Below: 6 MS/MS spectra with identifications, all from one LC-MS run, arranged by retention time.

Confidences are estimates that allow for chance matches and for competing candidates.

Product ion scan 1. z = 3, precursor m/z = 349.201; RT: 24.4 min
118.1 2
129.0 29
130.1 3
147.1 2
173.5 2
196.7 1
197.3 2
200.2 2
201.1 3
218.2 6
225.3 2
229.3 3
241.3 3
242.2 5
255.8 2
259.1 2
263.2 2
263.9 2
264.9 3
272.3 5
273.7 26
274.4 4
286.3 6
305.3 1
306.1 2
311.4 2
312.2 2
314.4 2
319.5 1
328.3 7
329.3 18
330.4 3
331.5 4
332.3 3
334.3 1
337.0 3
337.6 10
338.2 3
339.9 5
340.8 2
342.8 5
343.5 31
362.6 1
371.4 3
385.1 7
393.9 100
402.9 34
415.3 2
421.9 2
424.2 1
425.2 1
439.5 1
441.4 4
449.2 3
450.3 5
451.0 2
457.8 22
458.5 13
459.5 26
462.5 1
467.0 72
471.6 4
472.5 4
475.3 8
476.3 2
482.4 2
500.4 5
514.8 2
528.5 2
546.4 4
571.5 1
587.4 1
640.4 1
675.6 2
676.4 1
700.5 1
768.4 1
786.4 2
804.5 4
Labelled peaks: 475.3: y4, 804.5: y7, 402.9: y7(2+), 459.5: y8(2+), 393.9: b7(2+), 129.0: y1-18, 343.5: p-18(3+), 476.3: y4 isotope
Peptide: QITDISQLK (0.95)
Modified residues: none
Formula: C45H80N12O16
Theoretical neutral mass: 1044.5815 Da
Cleavages seen: 4 of 8
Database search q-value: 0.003
Stretches of unproven order: T3-I5, S6-Q7, L8-K9

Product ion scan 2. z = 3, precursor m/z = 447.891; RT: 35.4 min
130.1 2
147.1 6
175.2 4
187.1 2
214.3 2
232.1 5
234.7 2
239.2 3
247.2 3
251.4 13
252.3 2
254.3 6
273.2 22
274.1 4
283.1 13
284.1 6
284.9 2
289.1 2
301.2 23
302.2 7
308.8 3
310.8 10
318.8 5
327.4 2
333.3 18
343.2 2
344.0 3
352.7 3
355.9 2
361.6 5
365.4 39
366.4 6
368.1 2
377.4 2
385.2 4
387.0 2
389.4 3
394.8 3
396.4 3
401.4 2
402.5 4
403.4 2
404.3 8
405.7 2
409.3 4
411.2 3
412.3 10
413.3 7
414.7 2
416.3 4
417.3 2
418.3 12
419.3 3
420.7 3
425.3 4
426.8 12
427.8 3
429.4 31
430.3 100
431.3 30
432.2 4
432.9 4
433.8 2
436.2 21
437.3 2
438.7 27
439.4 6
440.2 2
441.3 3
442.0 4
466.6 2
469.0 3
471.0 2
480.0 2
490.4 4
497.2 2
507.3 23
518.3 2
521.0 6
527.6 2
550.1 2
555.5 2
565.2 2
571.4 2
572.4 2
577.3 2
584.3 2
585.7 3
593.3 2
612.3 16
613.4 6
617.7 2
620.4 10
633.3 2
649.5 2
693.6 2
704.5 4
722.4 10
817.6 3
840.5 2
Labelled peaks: 175.2: y1, 289.1: y2, 436.2: y3, 507.3: y4, 620.4: y5, 310.8: y5(2+), 438.7: y8(2+), 722.4: b7, 418.3: b8(2+) or y3-18, 437.3: y3 isotope
Peptide: EAHEAIAIAM(ox)NR (0.98)
Modified residues: oxidation on M10
Formula: C55H92N18O19S
Theoretical neutral mass: 1340.6507 Da
Cleavages seen: 6 of 11
Stretches of unproven order: E1-E4, A5-A7

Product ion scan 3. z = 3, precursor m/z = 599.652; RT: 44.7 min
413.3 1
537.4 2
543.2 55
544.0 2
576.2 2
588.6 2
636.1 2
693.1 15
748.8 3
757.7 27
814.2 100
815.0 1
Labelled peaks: 693.1: y13(2+), 757.7: y14(2+), 814.2: y15(2+), 543.2: y15(3+)
Peptide: AVLENQEADAEALKAPK (0.90)
Modified residues: none
Formula: C77H129N21O28
Theoretical neutral mass: 1795.9316 Da
Cleavages seen: 3 of 16
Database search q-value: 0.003
Stretches of unproven order: A1-V2, N5-K17

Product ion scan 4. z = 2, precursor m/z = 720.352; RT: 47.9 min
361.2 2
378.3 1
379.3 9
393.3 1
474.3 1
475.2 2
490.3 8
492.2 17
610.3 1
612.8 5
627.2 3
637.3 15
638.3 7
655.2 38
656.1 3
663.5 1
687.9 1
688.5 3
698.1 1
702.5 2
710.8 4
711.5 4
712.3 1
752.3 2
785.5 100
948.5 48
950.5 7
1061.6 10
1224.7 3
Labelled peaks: 393.3: y3, 490.3: y4, 688.5: y6, 785.5: y7, 948.5: y8, 1061.6: y9, 1224.7: y10, 612.8: y10(2+), 379.3: b3, 492.2: b4, 655.2: b5, 950.5: b8, 361.2: b3-18, 474.3: b4-18, 637.3: b5-18, 627.2: a5, 711.5: p-18(2+), 656.1: b5 isotope
Peptide: NTYIYPPTPSMR (0.99)
Modified residues: none
Formula: C65H98N16O19S
Theoretical neutral mass: 1438.6915 Da
Cleavages seen: 7 of 11
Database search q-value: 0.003
Stretches of unproven order: N1-T2, P7-T8, S10-R12

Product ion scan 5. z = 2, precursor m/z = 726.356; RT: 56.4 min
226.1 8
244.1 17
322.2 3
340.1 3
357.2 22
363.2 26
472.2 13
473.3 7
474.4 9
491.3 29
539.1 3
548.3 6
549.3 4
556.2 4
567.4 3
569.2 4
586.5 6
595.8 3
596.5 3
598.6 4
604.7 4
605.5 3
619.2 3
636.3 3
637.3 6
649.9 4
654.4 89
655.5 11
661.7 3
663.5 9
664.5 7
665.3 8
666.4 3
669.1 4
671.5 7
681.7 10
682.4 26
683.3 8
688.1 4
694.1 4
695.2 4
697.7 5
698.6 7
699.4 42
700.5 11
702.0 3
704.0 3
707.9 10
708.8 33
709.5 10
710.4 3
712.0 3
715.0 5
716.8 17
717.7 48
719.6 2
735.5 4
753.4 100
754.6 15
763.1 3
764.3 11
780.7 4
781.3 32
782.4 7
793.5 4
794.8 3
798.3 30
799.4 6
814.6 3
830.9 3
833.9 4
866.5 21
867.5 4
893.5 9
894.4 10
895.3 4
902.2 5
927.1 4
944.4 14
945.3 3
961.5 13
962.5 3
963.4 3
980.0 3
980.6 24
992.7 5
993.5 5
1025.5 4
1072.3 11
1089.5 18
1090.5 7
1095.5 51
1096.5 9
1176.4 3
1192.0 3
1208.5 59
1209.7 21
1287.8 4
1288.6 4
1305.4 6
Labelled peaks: 363.2: y3, 491.3: y4, 654.4: y5, 753.4: y6, 866.5: y7, 980.6: y8, 1095.5: y9, 548.3: y9(2+), 1208.5: y10, 244.1: b2, 357.2: b3, 472.2: b4, 699.4: b6, 798.3: b7, 961.5: b8, 1089.5: b9, 474.4: y4-17, 636.3: y5-18, 637.3: y5-17, 226.1: b2-18, 340.1: b3-17, 569.2: b5-17, 682.4: b6-17, 1288.6: b11-17, 717.7: p-18(2+), 655.5: y5 isotope, 683.3: b6-17 isotope, 700.5: b6 isotope, 754.6: y6 isotope, 799.4: b7 isotope, 867.5: y7 isotope, 1090.5: b9 isotope, 1096.5: y9 isotope, 1209.7: y10 isotope
Peptide: NELDNIVYQSEK (0.99)
Modified residues: none
Formula: C62H98N16O24
Theoretical neutral mass: 1450.6940 Da
Cleavages seen: 8 of 11
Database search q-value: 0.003
Stretches of unproven order: N1-E2, S10-K12

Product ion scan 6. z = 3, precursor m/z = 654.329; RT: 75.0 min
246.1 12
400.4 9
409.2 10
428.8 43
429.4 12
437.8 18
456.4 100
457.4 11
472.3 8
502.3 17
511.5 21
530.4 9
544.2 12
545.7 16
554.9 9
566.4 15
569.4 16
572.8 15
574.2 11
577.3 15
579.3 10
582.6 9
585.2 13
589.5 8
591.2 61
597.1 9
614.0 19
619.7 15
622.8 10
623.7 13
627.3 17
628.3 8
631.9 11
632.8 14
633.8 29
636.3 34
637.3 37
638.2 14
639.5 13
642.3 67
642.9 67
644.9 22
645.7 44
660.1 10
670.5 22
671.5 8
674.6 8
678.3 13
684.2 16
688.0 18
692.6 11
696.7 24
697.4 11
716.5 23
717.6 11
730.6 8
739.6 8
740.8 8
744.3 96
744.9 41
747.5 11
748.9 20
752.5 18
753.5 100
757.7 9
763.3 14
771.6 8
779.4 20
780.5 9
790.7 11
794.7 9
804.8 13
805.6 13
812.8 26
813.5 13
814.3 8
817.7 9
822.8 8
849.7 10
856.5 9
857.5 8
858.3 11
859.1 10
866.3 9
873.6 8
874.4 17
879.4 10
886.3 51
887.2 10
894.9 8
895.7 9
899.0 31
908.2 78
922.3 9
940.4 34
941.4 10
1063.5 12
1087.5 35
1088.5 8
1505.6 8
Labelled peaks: 246.1: y2, 456.4: y4, 569.4: y5, 670.5: y6, 817.7: y7, 874.4: y8, 437.8: y8(2+), 511.5: y9(2+), 585.2: y10(2+), 642.3: y11(2+), 757.7: y13(2+), 894.9: y15(2+), 577.3: b5, 678.3: b6, 940.4: b8, 1087.5: b9, 544.2: b9(2+), 572.8: b10(2+), 1505.6: b13, 753.5: b13(2+), 908.2: b16(2+), 637.3: b11-18(2+), 688.0: b12-18(2+), 744.3: b13-18(2+), 849.7: b15-18(2+), 899.0: b16-18(2+), 457.4: y4 isotope, 671.5: y6 isotope, 941.4: b8 isotope, 1088.5: b9 isotope
Peptide: TAFQETDFFGM(ox)TLPIVK (0.99)
Modified residues: oxidation on M11
Formula: C91H137N19O27S
Theoretical neutral mass: 1959.9652 Da
Cleavages seen: 13 of 16
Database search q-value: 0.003
Stretches of unproven order: T1-A2, F3-Q4, P14-I15

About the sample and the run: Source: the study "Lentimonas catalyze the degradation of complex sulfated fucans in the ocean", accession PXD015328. Sample details: organism: Lentimonas sp; material: cells; extract: soluble proteins, in-gel tryptic digest. Proteolysis was carried out with trypsin. Acquisition: CID on LTQ Orbitrap. Expect fragment mass errors of up to 0.5 m/z.